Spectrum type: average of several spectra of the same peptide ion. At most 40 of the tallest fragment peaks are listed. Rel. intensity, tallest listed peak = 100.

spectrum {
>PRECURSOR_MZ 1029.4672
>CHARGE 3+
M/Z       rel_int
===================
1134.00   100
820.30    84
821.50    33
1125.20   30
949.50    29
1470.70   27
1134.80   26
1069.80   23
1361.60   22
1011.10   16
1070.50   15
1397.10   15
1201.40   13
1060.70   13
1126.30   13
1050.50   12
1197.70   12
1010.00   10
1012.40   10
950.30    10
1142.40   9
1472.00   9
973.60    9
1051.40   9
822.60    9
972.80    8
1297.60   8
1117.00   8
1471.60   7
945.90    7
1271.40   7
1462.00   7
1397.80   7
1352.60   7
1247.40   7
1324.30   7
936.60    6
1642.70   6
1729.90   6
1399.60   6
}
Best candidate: VVYMENGHIVEQGDASC(cam)FTEPQTEAFK - 99%
Modified residues: carbamidomethylation on C17 | Molecular formula: C134H200N34O46S2 | Residues the ladder does not order: V1-V10, G13-A15, P21-E24
Annotated peaks:
820.30 y7
949.50 y8
1050.50 y9
1197.70 y10
972.80 y17(2+)
1142.40 b10
1271.40 b11
1399.60 b12
1642.70 b15
1729.90 b16
945.90 b17(2+)
1069.80 b19(2+)
1134.00 b20(2+)
1361.60 b24(2+)
1397.10 b25(2+)
1470.70 b26(2+)
936.60 b17-H2O(2+)
1010.00 b18-H2O(2+)
1060.70 b19-H2O(2+)
1125.20 b20-H2O(2+)
1352.60 b24-H2O(2+)
1051.40 y9 iso1

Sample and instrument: Sample species: Escherichia coli. Fragmentation used: CID. Fragment tolerance: 0.5 m/z.